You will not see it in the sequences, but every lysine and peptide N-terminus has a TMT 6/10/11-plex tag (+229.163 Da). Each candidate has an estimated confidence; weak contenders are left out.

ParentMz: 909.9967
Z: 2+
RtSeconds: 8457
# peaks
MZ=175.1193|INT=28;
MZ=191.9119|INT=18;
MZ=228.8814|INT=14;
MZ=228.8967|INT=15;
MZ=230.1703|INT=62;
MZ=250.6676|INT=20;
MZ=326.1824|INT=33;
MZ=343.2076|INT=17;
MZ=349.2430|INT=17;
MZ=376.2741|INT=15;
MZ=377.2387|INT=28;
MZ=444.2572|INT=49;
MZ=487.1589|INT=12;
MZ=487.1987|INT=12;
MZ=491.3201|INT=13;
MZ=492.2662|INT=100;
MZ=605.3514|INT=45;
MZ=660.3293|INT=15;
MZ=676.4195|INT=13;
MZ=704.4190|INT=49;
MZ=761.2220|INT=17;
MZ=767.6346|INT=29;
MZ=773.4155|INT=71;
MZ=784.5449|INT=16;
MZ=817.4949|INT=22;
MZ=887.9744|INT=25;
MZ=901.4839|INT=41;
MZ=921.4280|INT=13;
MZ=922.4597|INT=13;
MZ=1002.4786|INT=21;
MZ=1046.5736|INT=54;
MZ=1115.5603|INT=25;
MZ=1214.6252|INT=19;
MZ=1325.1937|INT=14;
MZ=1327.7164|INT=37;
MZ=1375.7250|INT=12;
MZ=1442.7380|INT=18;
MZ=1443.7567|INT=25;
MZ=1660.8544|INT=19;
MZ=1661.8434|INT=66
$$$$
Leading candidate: FDLVLNDISETPAR (secure, 99%)
Modified residues: only the fixed ones
Elemental formula: C78[13C]4H132N19[15N]O26
Precursor error: +3.4 ppm
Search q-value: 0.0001
Order not fixed by the main ion series: N6-D7, S9-E10, P12-A13
Ion assignments: 175.1193 is y1; 230.1703 is tag ion; 326.1824 is y3-NH3; 343.2076 is y3; 349.2430 is a1; 377.2387 is b1; 444.2572 is y4; 492.2662 is b2; 605.3514 is b3; 660.3293 is y6; 676.4195 is a4; 704.4190 is b4; 773.4155 is y7; 817.4949 is b5; 901.4839 is prec-NH3(2+); 1002.4786 is y9; 1046.5736 is b7; 1115.5603 is y10; 1214.6252 is y11; 1327.7164 is y12; 1375.7250 is b10; 1442.7380 is y13

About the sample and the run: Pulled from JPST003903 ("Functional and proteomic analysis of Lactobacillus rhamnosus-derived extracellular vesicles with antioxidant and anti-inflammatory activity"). The analysed material came from Lacticaseibacillus rhamnosus. Recorded for this sample: strain: BS-Pro-8 (KCTC 15876BP); material: bacterial vesicles (extracellular vesicles and cell-derived vesicles, pooled); method: TMT 6-plex, nano-LC C18, Orbitrap Exploris 480; tmt channels: extracellular vesicles and cell-derived vesicles. Cleavage enzyme: trypsin. Precursor fragmentation: HCD.